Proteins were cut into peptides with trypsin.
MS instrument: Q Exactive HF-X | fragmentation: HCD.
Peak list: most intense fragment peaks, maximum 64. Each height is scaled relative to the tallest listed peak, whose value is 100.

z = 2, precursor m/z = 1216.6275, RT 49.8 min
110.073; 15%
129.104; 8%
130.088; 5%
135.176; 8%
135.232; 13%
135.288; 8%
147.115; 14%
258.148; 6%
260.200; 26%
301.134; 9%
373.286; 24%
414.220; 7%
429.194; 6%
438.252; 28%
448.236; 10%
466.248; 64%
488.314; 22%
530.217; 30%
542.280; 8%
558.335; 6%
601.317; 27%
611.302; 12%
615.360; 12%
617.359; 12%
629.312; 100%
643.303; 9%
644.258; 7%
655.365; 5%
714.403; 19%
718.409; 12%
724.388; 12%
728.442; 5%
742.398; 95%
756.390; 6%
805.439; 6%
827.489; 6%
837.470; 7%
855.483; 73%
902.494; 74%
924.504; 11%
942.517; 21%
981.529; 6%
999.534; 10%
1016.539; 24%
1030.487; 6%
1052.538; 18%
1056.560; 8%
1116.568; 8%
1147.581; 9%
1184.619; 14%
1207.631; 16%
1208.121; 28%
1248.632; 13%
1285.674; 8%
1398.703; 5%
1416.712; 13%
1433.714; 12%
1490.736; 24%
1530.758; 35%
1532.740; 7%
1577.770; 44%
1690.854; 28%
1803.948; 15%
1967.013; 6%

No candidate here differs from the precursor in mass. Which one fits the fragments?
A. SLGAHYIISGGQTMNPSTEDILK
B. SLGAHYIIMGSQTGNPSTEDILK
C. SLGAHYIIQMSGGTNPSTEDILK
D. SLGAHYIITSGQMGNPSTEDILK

Option A, SLGAHYIISGGQTMNPSTEDILK.

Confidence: 0.99
Explained peaks: 147.115: y1 | 260.200: y2 | 373.286: y3 | 488.314: y4 | 617.359: y5 | 718.409: y6 | 805.439: y7 | 902.494: y8 | 1016.539: y9 | 1147.581: y10 | 1248.632: y11 | 1433.714: y13 | 1490.736: y14 | 1577.770: y15 | 1690.854: y16 | 1803.948: y17 | 1967.013: y18 | 1052.538: y19^2+ | 1116.568: y21^2+ | 258.148: b3 | 466.248: b5 | 629.312: b6 | 742.398: b7 | 855.483: b8 | 942.517: b9 | 999.534: b10 | 1056.560: b11 | 1184.619: b12 | 1285.674: b13 | 1416.712: b14 | 1530.758: b15 | 1030.487: b20^2+ | 129.104: y1-H2O | 130.088: y1-NH3 | 448.236: b5-H2O | 611.302: b6-H2O | 724.388: b7-H2O | 837.470: b8-H2O | 924.504: b9-H2O | 981.529: b10-H2O | 1398.703: b14-H2O | 438.252: a5 | 601.317: a6 | 714.403: a7 | 827.489: a8 | 1207.631: precursor-H2O^2+ | 1208.121: precursor-NH3^2+ | 301.134: HY internal | 414.220: HYI internal | 429.194: GAHY internal | 530.217: PSTED internal | 643.303: PSTEDI internal | 110.073: imm(H)